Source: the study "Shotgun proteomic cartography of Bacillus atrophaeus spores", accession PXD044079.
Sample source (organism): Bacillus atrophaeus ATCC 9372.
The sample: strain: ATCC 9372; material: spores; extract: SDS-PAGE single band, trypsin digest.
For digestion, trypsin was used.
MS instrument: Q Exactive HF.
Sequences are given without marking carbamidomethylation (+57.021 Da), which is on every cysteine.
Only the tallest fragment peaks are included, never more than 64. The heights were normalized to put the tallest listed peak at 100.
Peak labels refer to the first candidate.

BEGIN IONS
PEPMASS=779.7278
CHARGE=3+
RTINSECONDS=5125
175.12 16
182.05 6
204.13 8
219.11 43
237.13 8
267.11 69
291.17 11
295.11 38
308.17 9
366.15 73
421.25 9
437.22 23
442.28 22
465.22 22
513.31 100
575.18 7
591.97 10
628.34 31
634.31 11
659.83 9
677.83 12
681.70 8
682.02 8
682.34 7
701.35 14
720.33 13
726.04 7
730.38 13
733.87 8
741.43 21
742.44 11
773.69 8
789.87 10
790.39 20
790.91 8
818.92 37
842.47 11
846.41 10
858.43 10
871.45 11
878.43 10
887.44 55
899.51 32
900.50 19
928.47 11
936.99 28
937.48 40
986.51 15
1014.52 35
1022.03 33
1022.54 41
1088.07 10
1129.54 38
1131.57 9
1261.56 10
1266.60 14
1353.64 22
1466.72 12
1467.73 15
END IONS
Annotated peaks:
175.12 y1
442.28 y4
513.31 y5
628.34 y6
741.43 y7
842.47 y8
899.51 y9
1014.52 y10
1129.54 y11
1266.60 y12
1353.64 y13
1466.72 y14
733.87 y14 2+
818.92 y16 2+
887.44 y17 2+
936.99 y18 2+
986.51 y19 2+
1022.03 y20 2+
295.11 b2
366.15 b3
465.22 b4
701.35 b6
871.45 b8
878.43 y17-H2O 2+
928.47 y18-NH3 2+
789.87 b15-H2O 2+
846.41 b16-H2O 2+
267.11 a2
437.22 a4
237.13 int. VH
308.17 int. HGI
421.25 int. HGII
937.48 y18 2+ 13C
1467.73 y14 13C
Peptide: YMAVVHGIISHDDGTIDAPIGR
Assignment confidence: 99%
PTMs: none
Molecular formula: C102H161N29O32S
Theoretical neutral mass: 2336.1583 Da
Precursor mass error: +1.4 ppm
Matched intensity: 74%
Bonds covered: 17 of 21
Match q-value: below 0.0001
Protein match: Pseudouridine synthase (BATR1942_05525, A0ABM5LW04)
Species: Bacillus atrophaeus
Neutral mass: 2336.162 Da